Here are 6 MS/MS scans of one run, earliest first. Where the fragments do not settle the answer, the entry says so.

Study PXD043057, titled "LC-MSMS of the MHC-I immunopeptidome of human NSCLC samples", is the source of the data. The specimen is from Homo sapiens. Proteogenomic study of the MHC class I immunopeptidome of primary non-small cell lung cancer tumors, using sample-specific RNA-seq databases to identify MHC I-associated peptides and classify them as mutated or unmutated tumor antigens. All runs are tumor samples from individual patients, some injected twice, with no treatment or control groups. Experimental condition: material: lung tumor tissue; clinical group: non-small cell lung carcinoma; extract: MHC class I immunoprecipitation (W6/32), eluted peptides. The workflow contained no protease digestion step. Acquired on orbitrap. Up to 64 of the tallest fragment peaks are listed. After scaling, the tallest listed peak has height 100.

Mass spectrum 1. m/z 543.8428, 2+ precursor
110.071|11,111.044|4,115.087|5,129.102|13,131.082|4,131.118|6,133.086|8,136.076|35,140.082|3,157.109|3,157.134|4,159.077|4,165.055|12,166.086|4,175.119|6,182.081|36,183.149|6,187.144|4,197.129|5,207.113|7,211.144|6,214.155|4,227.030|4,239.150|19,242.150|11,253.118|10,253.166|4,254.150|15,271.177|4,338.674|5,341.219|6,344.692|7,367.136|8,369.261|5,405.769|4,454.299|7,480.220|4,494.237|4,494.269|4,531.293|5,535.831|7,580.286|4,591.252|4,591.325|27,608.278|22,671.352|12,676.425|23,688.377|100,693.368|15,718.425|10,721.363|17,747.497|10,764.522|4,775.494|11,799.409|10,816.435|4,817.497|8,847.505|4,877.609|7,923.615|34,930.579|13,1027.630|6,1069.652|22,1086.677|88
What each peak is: 182.081 [y1 +Y]; 718.425 [y6]; 817.497 [y7 +V]; 930.579 [y8 +I]; 369.261 [b3 +RIV]; 253.166 [b2-NH3]; 676.425 [b6-NH3]; 775.494 [b7-NH3]; 1086.677 [parent]; 136.076 [imm. Y]
Assignment: RIVPRAVLY
P(correct): 95%
Mods: none
Theoretical neutral mass: 1085.6709 Da

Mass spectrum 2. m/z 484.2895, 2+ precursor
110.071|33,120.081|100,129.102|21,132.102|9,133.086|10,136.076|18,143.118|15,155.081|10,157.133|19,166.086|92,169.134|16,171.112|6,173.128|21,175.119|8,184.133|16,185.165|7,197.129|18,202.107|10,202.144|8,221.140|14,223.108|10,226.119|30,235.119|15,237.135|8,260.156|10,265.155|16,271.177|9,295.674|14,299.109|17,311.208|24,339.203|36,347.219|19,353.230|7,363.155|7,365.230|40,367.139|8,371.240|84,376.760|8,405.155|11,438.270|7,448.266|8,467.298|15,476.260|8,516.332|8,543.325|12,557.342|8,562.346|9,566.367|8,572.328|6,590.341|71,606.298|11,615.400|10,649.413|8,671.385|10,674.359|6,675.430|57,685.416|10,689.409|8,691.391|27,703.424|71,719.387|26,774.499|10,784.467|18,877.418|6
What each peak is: -
Assignment: none found

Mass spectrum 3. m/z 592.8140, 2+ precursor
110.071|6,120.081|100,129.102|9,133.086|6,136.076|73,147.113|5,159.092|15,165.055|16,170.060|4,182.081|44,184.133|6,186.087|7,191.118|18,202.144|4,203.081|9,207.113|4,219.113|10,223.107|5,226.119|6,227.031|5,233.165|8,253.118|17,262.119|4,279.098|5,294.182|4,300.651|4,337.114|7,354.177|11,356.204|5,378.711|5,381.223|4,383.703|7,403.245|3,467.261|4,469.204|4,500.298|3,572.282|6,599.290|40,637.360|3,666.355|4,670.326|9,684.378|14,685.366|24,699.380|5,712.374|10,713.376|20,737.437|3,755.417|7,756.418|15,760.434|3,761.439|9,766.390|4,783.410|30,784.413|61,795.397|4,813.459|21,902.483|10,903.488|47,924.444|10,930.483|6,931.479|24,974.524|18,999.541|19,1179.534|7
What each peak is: 182.081 [y1 +Y]; 572.282 [y4 +RAY]; 685.366 [y5 +I]; 813.459 [y6 +K]; 999.541 [y7 +W]; 186.087 [b2 +GQ]; 136.076 [imm. Y]; 159.092 [imm. W]
Assignment: GQWKIRAYY
P(correct): 95%
Mods: none
Theoretical neutral mass: 1183.6138 Da
Another precursor seems to contribute: AQRQDIAFAY, charge 2, m/z 591.80; its peaks: 253.118 [y2]; 356.204 [b3]; 599.290 [b5]; 712.374 [b6]; 783.410 [b7]; 930.483 [b8]

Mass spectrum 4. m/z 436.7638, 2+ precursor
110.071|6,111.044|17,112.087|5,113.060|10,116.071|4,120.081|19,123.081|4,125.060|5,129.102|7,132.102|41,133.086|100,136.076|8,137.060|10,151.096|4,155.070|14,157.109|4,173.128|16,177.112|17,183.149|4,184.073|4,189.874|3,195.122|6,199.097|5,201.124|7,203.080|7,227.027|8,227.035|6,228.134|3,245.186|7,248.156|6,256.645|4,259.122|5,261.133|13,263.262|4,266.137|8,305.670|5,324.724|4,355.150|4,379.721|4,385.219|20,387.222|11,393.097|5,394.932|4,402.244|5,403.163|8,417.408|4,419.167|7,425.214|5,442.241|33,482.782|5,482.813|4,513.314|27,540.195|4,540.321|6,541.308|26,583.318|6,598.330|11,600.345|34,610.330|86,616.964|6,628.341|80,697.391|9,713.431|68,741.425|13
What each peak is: -
Assignment: not identified

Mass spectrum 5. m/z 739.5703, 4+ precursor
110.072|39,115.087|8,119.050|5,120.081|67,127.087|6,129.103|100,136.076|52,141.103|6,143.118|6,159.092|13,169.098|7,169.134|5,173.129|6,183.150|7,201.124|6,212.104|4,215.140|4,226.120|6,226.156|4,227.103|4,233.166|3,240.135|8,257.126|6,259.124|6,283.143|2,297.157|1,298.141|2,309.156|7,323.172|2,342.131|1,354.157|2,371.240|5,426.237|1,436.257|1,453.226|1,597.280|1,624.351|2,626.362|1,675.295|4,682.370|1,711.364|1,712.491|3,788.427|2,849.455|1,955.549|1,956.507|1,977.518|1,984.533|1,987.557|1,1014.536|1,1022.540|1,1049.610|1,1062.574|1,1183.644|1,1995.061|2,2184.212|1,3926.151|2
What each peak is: -
Assignment: not identified

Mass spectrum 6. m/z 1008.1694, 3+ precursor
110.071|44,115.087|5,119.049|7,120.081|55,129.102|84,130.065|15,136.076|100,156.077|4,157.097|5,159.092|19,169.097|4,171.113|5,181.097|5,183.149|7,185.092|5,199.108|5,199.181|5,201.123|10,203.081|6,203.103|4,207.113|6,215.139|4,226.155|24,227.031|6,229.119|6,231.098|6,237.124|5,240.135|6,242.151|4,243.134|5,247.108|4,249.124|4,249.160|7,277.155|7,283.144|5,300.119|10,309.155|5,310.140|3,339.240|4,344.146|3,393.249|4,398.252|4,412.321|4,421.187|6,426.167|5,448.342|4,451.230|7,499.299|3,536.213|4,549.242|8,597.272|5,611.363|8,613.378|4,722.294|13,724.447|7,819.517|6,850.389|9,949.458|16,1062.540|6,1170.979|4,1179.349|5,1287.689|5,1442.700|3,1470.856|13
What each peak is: -
Assignment: unidentified